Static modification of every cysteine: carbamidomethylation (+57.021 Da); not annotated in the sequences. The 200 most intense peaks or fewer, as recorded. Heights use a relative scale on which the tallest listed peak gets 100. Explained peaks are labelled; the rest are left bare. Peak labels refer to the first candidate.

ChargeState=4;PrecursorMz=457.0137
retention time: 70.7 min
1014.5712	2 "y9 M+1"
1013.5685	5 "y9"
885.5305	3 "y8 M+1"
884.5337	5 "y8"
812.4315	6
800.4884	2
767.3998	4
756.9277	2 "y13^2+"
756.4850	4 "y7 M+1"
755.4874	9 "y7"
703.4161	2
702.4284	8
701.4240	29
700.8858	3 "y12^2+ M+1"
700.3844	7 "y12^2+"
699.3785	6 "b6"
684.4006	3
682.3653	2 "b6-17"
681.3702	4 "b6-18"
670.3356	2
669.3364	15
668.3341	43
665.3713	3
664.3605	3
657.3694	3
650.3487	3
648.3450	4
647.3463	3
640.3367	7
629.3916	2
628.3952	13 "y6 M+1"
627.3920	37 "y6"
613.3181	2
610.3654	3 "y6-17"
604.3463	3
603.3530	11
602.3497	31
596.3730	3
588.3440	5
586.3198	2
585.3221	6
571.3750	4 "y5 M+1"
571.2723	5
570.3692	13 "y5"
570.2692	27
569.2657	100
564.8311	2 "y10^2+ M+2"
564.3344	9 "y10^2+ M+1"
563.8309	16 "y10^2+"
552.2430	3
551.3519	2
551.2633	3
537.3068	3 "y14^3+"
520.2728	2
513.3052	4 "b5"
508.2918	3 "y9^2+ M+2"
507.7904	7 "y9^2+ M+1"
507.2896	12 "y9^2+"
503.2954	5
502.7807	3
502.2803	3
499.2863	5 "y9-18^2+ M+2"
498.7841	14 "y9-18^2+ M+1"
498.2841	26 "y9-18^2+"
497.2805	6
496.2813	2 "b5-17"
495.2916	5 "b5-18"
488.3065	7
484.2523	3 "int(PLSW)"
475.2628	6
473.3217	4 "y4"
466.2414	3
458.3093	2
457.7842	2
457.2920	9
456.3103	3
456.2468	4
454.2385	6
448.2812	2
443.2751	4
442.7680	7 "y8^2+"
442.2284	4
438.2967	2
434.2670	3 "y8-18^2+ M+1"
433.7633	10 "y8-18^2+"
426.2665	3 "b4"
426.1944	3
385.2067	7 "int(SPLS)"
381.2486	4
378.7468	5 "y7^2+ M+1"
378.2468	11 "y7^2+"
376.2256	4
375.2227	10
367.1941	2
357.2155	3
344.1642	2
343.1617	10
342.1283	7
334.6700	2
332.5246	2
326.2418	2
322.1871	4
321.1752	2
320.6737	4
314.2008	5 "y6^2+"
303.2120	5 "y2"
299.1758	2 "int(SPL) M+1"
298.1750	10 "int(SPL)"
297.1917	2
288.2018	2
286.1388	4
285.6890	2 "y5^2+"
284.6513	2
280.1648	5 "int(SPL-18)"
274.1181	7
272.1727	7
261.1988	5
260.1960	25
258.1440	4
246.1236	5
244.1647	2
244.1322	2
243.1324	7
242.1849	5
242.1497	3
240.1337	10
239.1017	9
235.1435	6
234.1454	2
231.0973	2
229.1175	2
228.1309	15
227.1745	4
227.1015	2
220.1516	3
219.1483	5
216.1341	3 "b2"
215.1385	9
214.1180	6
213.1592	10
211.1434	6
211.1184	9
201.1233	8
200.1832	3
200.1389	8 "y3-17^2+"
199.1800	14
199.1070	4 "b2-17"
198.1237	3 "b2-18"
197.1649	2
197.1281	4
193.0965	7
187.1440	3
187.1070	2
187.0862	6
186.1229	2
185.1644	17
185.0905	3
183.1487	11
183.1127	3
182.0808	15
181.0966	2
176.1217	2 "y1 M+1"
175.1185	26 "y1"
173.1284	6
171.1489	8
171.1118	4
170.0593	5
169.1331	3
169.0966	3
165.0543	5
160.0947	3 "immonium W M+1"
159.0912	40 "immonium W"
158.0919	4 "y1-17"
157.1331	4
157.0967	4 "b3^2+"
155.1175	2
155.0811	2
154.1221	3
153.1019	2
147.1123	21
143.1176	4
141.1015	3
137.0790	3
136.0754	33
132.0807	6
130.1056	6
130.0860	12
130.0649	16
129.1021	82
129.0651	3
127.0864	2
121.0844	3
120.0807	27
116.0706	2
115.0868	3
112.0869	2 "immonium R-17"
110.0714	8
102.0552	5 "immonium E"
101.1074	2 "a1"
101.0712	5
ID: KSPLSWIEEKGPGLKR
Confidence: 0.99
Lower-ranked matches: none in contention
Calculated monoisotopic mass: 1824.0258 Da; Backbone bonds with an ion: 13 of 15; From protein: Biliverdin reductase A (BLVRA, P53004); Position in protein: 210-225; Protein's organism: Homo sapiens; Precursor neutral mass: 1824.026 Da; Order not fixed by the main ion series: K1-S2, G13-L14

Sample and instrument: In terms of species, the sample is from Homo sapiens. Protease for the digest: trypsin. Dissociation method: HCD.